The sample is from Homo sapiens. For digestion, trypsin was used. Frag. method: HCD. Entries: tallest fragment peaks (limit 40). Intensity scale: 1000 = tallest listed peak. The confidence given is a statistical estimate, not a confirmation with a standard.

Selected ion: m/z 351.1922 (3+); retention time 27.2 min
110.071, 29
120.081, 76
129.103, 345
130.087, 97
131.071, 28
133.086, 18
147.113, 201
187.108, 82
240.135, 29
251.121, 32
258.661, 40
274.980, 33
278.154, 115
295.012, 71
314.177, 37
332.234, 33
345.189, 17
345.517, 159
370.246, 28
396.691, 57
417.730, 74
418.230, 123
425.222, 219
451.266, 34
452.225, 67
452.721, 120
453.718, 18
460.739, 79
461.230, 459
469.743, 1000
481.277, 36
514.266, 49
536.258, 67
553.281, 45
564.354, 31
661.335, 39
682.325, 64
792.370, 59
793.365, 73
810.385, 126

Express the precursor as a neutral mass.
Applying (m/z − 1.00728) × 3 yields 1050.555 Da.

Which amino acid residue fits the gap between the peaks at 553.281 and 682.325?
Spacing 129.044 -> glutamate (E), residue mass 129.043.

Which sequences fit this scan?
IKQEQFMK
ID confidence: 99%

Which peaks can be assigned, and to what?
469.743 y7++ | 461.230 y7-NH3++ | 129.103 y1-H2O+ | 425.222 y3+ | 147.113 y1+ | 345.517 precursor-NH3+++ | 810.385 y6+ | 278.154 y2+ | 130.087 y1-NH3+ | 460.739 y7-H2O++ | 120.081 imm F | 536.258 y4-NH3+ | 682.325 y5+ | 792.370 y6-H2O+ | 396.691 y6-H2O++ | 514.266 internal-KQEQ | 553.281 y4+ | 314.177 b5++ | 481.277 b4-H2O+ | 370.246 b3+ | 345.189 precursor-H2O+++